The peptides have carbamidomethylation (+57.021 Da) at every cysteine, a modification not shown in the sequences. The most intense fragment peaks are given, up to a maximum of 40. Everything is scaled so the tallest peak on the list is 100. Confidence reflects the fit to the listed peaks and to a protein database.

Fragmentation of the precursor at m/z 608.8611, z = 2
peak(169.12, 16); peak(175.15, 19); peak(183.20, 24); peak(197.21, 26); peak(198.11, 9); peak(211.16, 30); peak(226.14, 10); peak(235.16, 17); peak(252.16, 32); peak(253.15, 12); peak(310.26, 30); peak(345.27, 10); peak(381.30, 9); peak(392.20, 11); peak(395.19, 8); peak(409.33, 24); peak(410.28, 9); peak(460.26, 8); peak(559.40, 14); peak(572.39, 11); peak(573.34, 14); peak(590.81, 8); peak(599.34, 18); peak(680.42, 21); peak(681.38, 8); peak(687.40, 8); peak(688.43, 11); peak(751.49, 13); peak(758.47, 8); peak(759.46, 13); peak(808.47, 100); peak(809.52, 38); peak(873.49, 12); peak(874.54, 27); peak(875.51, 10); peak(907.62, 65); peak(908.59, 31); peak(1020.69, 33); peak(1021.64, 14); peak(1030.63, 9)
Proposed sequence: VPLVGAGTIPHR (very strong, 99%)
Modified residues: none
Precursor mass error: -0.9 ppm
Backbone bonds with an ion: 7 of 11
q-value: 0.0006
Observed mass: 1215.708 Da
Residues the ladder does not order: G7-H11
Fragment assignments:
peak(169.12, 16) a2; peak(175.15, 19) y1; peak(183.20, 24) ?; peak(197.21, 26) b2; peak(198.11, 9) ?; peak(211.16, 30) ?; peak(226.14, 10) ?; peak(235.16, 17) ?; peak(252.16, 32) ?; peak(253.15, 12) ?; peak(310.26, 30) b3; peak(345.27, 10) ?; peak(381.30, 9) a4; peak(392.20, 11) y3-17; peak(395.19, 8) ?; peak(409.33, 24) b4 or y3; peak(410.28, 9) ?; peak(460.26, 8) ?; peak(559.40, 14) y11^2+; peak(572.39, 11) ?; peak(573.34, 14) ?; peak(590.81, 8) ?; peak(599.34, 18) ?; peak(680.42, 21) y6; peak(681.38, 8) y6 iso1; peak(687.40, 8) ?; peak(688.43, 11) ?; peak(751.49, 13) y7; peak(758.47, 8) ?; peak(759.46, 13) ?; peak(808.47, 100) y8; peak(809.52, 38) y8 iso1; peak(873.49, 12) ?; peak(874.54, 27) ?; peak(875.51, 10) ?; peak(907.62, 65) y9; peak(908.59, 31) y9 iso1; peak(1020.69, 33) y10; peak(1021.64, 14) y10 iso1; peak(1030.63, 9) ?

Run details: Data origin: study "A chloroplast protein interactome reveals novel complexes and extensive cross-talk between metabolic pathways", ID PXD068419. Taxonomy: Chlamydomonas reinhardtii. Sample details: material: cells; genotype: expressing Venus-3xFLAG-tagged chloroplast protein; treatment: anti-FLAG affinity purification; medium: TP medium, air bubbling, 150 umol photons m-2 s-1 light; extract: FLAG pull-down eluate, in-gel tryptic digest. The proteins were cleaved with trypsin. Instrument: Orbitrap Fusion Lumos. Fragment masses are of low resolution, good to about 0.5 m/z.